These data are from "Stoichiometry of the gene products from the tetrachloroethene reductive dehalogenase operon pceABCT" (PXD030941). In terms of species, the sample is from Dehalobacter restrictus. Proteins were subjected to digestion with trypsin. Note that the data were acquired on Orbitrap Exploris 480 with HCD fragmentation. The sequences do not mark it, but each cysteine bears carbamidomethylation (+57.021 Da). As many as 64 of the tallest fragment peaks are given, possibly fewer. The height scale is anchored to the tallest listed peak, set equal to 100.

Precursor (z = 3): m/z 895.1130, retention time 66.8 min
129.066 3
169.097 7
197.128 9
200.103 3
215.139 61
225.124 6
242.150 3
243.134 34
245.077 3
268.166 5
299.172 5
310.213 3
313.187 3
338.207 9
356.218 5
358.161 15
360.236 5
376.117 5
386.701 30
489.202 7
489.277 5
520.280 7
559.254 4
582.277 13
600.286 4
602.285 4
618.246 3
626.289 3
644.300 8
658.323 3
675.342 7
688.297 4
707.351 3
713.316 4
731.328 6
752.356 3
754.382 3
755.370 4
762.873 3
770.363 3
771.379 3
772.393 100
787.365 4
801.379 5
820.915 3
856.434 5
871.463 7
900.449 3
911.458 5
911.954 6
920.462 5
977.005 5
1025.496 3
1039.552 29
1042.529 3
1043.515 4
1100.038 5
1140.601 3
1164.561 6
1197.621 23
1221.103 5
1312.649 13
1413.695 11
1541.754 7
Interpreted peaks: {"y3 +GRK": 360.236, "y4 +E": 489.277, "y6 +GE": 675.342, "y7 +P": 772.393, "y7^2+": 386.701, "y8 +V": 871.463, "y10 +PA": 1039.552, "y10^2+": 520.280, "y11 +T": 1140.601, "y12 +G": 1197.621, "y13 +N(deam)": 1312.649, "y14 +T": 1413.695, "y14^2+": 707.351, "y15 +Q": 1541.754, "y15^2+": 771.379, "y16^2+ +V": 820.915, "y17^2+ +A": 856.434, "y18^2+ +Q": 920.462, "y19^2+ +I": 977.005, "y20^2+ +M": 1042.529, "y21^2+ +D": 1100.038, "y22^2+ +E": 1164.561, "y23^2+ +I": 1221.103, "b2 +EI": 243.134, "b3 +I": 356.218, "b5 +ED": 600.286, "b6 +M": 731.328, "b9 +IQA": 1043.515, "y7-18": 754.382, "y7-17": 755.370, "y15-17^2+": 762.873, "y18-18^2+": 911.458, "y18-17^2+": 911.954, "b2-18": 225.124, "b3-18": 338.207, "b5-18": 582.277, "b6-18": 713.316, "b9-18": 1025.496, "a2": 215.139, "int PA": 169.097, "int VP": 197.128, "int QA": 200.103, "int IQ": 242.150, "int ED": 245.077, "int PAV": 268.166, "int QAV": 299.172, "int IQA": 313.187, "int IED": 358.161, "int EDM": 376.117, "int IEDM": 489.202, "int PGEEGR": 626.289}
Candidates, best first:
#1 EIIEDMIQAVQTN(deam)GTPAVPGEEGRK (secure, 99%)
Mods: deamidation on N13
Error: +0.0 ppm
Intensity explained: 91%
Cleavages seen: 19 of 24
Protein: Gfo/Idh/MocA family oxidoreductase (GQ588_13370, A0A857DLT1)
Protein positions: 298-322
Organism: Dehalobacter restrictus
Neutral mass: 2682.317 Da
Residues whose order the peaks leave open: E1-I2, P16-A17, G20-E21, G23-K25